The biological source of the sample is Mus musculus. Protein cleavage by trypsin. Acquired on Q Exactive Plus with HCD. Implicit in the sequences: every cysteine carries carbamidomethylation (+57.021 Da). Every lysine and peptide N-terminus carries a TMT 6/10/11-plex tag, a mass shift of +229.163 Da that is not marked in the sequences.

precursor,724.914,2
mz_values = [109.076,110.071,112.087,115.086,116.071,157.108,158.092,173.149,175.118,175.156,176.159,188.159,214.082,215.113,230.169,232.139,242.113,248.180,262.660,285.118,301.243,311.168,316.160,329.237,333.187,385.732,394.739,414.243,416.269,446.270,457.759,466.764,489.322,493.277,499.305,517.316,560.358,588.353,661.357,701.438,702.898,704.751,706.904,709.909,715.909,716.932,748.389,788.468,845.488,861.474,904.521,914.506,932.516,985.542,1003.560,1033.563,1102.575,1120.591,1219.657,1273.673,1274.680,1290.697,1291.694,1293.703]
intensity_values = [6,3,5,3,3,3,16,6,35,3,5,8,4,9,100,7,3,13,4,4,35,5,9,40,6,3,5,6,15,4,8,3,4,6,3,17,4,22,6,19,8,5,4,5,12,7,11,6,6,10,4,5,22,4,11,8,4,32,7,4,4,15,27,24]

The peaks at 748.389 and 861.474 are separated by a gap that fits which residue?
The gap is 113.085, which matches leucine or isoleucine (L/I), residue mass 113.084.

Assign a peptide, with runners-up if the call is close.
{"VSTALSGSALTGR": 0.99}

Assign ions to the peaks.
whole tag (230.169) | b1 (329.237) | y1 (175.118) | a1 (301.243) | y12 (1120.591) | b4 (588.353) | b8 (932.516) | b5 (701.438) | b3 (517.316) | y1-17 (158.092) | b2 (416.269) | prec-18^2+ (715.909) | y8 (748.389) | b9 (1003.560) | y9 (861.474) | y3-17 (316.160) | y2-17 (215.113) | y10-18^2+ (457.759) | y11 (1033.563) | y2 (232.139) | b6 (788.468) | b7 (845.488) | y3 (333.187) | y7 (661.357) | immonium R-17 (112.087) | b8-18 (914.506) | b9-18 (985.542) | y4 (446.270) | y12-18 (1102.575) | a8 (904.521) | a4 (560.358) | a3 (489.322) | b3-18 (499.305) | y1-18 (157.108) | y10^2+ (466.764)

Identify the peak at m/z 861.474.
The peak at m/z 861.474 is the ion y9, which here means the last 9 residues (LSGSALTGR), charge 1+.